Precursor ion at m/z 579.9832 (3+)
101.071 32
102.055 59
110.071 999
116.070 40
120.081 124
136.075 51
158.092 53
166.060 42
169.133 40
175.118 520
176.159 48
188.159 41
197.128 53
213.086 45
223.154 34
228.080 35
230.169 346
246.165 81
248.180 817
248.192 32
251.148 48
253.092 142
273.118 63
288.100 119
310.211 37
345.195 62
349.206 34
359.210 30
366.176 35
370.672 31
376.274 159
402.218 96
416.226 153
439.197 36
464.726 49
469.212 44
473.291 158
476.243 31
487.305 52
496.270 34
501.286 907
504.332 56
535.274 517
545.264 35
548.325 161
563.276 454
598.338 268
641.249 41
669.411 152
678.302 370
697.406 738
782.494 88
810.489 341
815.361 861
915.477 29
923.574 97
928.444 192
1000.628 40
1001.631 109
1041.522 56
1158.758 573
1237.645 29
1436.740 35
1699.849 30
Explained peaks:
- y1 +R, 175.118
- y4 +SVD, 476.243
- y5 +S, 563.276
- y6 +D, 678.302
- y7 +H, 815.361
- y8 +I, 928.444
- y8^2+, 464.726
- y9 +I, 1041.522
- y11 +PV, 1237.645
- b1 +[TMT6plex]-D, 345.195
- b2 +G, 402.218
- b3 +V, 501.286
- b4 +P, 598.338
- b5 +V, 697.406
- b6 +I, 810.489
- b7 +I, 923.574
- y1-NH3, 158.092
- y2-NH3, 273.118
- y5-H2O, 545.264
- a3, 473.291
- a5, 669.411
- a6, 782.494
- int VP-CO, 169.133
- int VP, 197.128
- int IH-CO, 223.154
- int IH, 251.148
- int HD, 253.092
- int PVI, 310.211
- int IHD, 366.176
- immonium H, 110.071
- intact tag, 230.169
Candidate sequences: {"[TMT6plex]-DGVPVIIHDSSVDR": "99%"}
Mods: a TMT 6/10/11-plex tag on the N-terminus
Monoisotopic mass: 1736.9260 Da
Precursor error: +1.0 ppm
Matched intensity: 66%
Cleavages seen: 11 of 13
From protein: GP-PDE domain-containing protein (NEMVEDRAFT_v1g238959, A7RKN1)
Location: 96-109
Taxon: Nematostella vectensis

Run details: Sampled organism(s): Nematostella vectensis. Sample details: material: decellularized mesoglea (extracellular matrix). Protein cleavage by trypsin. The data come from Q Exactive.